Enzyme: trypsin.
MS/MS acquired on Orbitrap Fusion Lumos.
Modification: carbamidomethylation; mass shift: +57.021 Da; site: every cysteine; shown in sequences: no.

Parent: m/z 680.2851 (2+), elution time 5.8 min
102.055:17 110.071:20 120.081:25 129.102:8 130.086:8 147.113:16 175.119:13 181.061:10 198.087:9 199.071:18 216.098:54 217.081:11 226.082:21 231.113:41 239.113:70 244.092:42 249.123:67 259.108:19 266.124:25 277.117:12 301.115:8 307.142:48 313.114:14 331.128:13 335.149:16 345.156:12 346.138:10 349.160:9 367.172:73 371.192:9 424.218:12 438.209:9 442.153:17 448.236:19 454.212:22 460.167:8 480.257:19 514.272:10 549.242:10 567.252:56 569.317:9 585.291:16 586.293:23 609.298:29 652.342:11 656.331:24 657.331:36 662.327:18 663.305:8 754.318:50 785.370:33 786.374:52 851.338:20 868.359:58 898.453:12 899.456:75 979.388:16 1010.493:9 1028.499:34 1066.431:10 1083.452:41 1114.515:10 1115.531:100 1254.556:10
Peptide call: EFSQNGENFCK
Confidence: high, 99%
Mods: only the fixed ones
Formula: C57H82N16O21S
Calculated monoisotopic mass: 1358.5561 Da
Error: -0.3 ppm
Share of listed intensity explained: 28%
Bonds covered: 6 of 10
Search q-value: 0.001
Measured neutral mass: 1358.556 Da
Assigned peaks:
249.123: a2+
868.359: y7+
754.318: y6+
307.142: y2+
1083.452: y9+
120.081: Imm-F
454.212: y3+
851.338: y7-NH3+
259.108: b2-H2O+
102.055: a1+
979.388: y8-NH3+
147.113: y1+
277.117: b2+
346.138: b3-H2O+
1066.431: y9-NH3+
130.086: y1-NH3+
129.102: y1-H2O+
301.115: int. NGE